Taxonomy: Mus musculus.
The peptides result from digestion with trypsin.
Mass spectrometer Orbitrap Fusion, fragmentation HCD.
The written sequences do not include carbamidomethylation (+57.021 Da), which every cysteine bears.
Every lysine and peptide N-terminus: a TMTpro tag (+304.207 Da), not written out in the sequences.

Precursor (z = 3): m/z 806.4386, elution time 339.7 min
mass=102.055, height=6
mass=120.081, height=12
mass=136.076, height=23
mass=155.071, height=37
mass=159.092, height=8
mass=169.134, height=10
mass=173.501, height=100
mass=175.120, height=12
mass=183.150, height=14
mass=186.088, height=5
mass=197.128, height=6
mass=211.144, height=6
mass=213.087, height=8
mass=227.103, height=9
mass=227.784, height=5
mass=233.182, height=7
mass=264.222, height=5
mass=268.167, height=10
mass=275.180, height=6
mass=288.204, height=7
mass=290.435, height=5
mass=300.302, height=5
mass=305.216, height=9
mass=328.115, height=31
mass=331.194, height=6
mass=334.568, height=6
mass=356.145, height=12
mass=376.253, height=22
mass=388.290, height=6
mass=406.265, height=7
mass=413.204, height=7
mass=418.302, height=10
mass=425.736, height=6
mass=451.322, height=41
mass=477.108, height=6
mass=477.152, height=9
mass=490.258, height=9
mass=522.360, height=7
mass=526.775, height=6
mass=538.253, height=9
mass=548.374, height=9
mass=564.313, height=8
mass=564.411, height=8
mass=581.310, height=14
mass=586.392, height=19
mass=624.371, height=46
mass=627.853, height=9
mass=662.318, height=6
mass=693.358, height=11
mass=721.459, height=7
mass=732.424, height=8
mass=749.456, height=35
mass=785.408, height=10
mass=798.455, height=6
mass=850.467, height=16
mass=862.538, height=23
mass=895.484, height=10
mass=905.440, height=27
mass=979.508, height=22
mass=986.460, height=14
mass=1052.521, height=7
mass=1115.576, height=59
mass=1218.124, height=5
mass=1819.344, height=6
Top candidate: APIYIPDDIPIPDEFELR
Probability: 0.99
Alternatives: none
Modifications: only the fixed ones; Formula: C107[13C]7H174N22[15N]2O33; Calculated mass: 2416.2851 Da; Mass error: +3.7 ppm; Cleavages seen: 10 of 17; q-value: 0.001; Protein match: Histone-lysine N-methyltransferase MECOM (Mecom, P14404); Organism: Mus musculus; Residues the ladder does not order: P2-I3, P6-I9, P10-I11, P12-D13, F15-E16
What each peak is: 102.055 is immonium E; 120.081 is immonium F; 136.076 is immonium Y; 175.120 is y_1; 288.204 is y_2; 305.216 is intact tag; 328.115 is int(PDD); 376.253 is b_1; 538.253 is int(PDDIP); 564.313 is y_4; 586.392 is b_3; 693.358 is y_5; 721.459 is a_4; 749.456 is b_4; 862.538 is b_5; 905.440 is y_7; 1115.576 is y_9